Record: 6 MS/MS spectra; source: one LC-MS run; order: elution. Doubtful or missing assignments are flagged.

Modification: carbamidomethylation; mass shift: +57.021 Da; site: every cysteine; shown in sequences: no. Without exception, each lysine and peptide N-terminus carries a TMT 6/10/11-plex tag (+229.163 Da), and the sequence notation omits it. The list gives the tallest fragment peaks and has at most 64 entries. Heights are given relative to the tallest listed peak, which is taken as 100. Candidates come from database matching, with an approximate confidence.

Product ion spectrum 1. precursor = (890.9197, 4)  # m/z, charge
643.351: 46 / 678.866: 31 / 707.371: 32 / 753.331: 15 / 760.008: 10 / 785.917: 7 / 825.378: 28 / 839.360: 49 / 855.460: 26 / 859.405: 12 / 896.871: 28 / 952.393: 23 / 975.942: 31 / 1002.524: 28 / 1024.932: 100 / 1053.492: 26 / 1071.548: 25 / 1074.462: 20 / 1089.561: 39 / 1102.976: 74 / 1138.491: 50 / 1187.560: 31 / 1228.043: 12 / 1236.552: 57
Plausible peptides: {"HSLSSGGFSPVAGVGAQDGDY(ph)QRPHSAQPADR": "likely", "HSLSSGGFSPVAGVGAQDGDYQRPHS(ph)AQPADR": "long shot"}
The site of the modification is ambiguous.
Protein's organism: Homo sapiens
Peak identities (best match):
643.351: 46 "b11^2" / 678.866: 31 "b12^2" / 707.371: 32 "b13^2" / 753.331: 15 "y12^2" / 760.008: 10 "?" / 785.917: 7 "?" / 825.378: 28 "?" / 839.360: 49 "y14^2" / 855.460: 26 "b7" / 859.405: 12 "?" / 896.871: 28 "y15^2" / 952.393: 23 "y16-NH3^2" / 975.942: 31 "?" / 1002.524: 28 "b8" / 1024.932: 100 "y18^2" / 1053.492: 26 "?" / 1071.548: 25 "b9-H2O" / 1074.462: 20 "y19^2" / 1089.561: 39 "b9" / 1102.976: 74 "y20^2" / 1138.491: 50 "y21^2" / 1187.560: 31 "precursor^3" / 1228.043: 12 "y23-NH3^2" / 1236.552: 57 "y23^2"

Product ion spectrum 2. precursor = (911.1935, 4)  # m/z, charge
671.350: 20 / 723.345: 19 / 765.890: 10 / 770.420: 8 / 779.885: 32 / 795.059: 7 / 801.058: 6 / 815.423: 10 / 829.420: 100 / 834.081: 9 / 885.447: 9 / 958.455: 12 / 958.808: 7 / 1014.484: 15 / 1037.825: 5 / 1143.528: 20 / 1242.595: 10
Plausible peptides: {"EPGRPTPTY(ph)HLVPNTSQSQVEEDVSSPPQR": "likely", "EPGRPT(ph)PTYHLVPNTSQSQVEEDVSSPPQR": "long shot"}
The site of the modification is ambiguous.
Protein's organism: Homo sapiens
Peak identities (best match):
671.350: 20 "y6" / 723.345: 19 "b10^2" / 765.890: 10 "?" / 770.420: 8 "y7" / 779.885: 32 "b11^2" / 795.059: 7 "?" / 801.058: 6 "?" / 815.423: 10 "?" / 829.420: 100 "b12^2" / 834.081: 9 "?" / 885.447: 9 "y8" / 958.455: 12 "?" / 958.808: 7 "?" / 1014.484: 15 "y9" / 1037.825: 5 "?" / 1143.528: 20 "y10" / 1242.595: 10 "y11"

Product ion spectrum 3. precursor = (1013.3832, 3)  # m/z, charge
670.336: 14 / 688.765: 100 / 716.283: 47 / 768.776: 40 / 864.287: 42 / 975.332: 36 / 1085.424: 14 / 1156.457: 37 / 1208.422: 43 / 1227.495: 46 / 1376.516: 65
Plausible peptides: {"DGGGPGGDY(ph)AAM(ox)GACPASEQGY(ph)EEMR": "very likely"}
Protein's organism: Homo sapiens
Peak identities:
670.336: 14 "b6" / 688.765: 100 "y11^2" / 716.283: 47 "?" / 768.776: 40 "y12^2" / 864.287: 42 "y6" / 975.332: 36 "y7-NH3" / 1085.424: 14 "b9" / 1156.457: 37 "b10" / 1208.422: 43 "y9" / 1227.495: 46 "b11" / 1376.516: 65 "y11"

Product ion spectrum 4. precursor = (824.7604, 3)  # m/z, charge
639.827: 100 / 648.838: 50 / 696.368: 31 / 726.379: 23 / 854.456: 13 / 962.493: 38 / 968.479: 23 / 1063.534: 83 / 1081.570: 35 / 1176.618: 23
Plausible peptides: {"HSSGQQNLNTITY(ph)ETLK": "very likely"}
Protein's organism: Homo sapiens
Peak identities:
639.827: 100 "b10-H2O^2" / 648.838: 50 "b10^2" / 696.368: 31 "y9^2" / 726.379: 23 "b5" / 854.456: 13 "b6" / 962.493: 38 "y5" / 968.479: 23 "b7" / 1063.534: 83 "y6" / 1081.570: 35 "b8" / 1176.618: 23 "y7"

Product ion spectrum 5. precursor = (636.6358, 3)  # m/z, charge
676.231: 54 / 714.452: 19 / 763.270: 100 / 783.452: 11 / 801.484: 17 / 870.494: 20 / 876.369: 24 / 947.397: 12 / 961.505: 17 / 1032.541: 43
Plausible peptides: {"ISIGGGSCAISGGY(ph)GSR": "toss-up"}
Peak identities:
676.231: 54 "?" / 714.452: 19 "b6" / 763.270: 100 "y7" / 783.452: 11 "b7-H2O" / 801.484: 17 "b7" / 870.494: 20 "?" / 876.369: 24 "y8" / 947.397: 12 "y9" / 961.505: 17 "b8" / 1032.541: 43 "b9"

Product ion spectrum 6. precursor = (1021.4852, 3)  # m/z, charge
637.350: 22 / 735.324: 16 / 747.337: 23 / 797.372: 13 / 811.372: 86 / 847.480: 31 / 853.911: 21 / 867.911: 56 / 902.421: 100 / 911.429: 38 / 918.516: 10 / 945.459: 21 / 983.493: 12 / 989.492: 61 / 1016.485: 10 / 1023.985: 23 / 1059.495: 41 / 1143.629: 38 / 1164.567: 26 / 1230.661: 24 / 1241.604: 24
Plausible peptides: {"MKDCEY(ph)QQISPGAAPLPAS(ph)PGAR": "very likely"}
Protein's organism: Homo sapiens
Peak identities:
637.350: 22 "y7-H3PO4" / 735.324: 16 "y7" / 747.337: 23 "b7^2" / 797.372: 13 "?" / 811.372: 86 "b8^2" / 847.480: 31 "y9-H3PO4" / 853.911: 21 "?" / 867.911: 56 "b9^2" / 902.421: 100 "b10-H2O^2" / 911.429: 38 "b10^2" / 918.516: 10 "y10-H3PO4" / 945.459: 21 "y9" / 983.493: 12 "?" / 989.492: 61 "?" / 1016.485: 10 "y10" / 1023.985: 23 "b13^2" / 1059.495: 41 "b14^2" / 1143.629: 38 "y13-H3PO4" / 1164.567: 26 "b16^2" / 1230.661: 24 "y14-H3PO4" / 1241.604: 24 "y13"

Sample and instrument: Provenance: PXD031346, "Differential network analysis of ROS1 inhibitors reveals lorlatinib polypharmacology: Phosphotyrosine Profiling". The analysed material came from Homo sapiens. Cell lysates digested; phosphotyrosine peptides enriched by anti-pY immunoaffinity (PTMScan), TMT 11-plex labelled with DMSO bulk calibrator channel, pooled, IMAC-enriched, spiked with retention-time peptides; LC-MS/MS on Q Exactive. Sample details: strain: CUTO28; material: cells; health: ROS1-fusion-positive lung cancer; extract: phosphotyrosine peptides (immunoaffinity and IMAC enrichment); multiplexed conditions: four ROS1 inhibitors (including lorlatinib) and vehicle (DMSO), plus DMSO calibrator channel. Protease used: trypsin. Run on Q Exactive.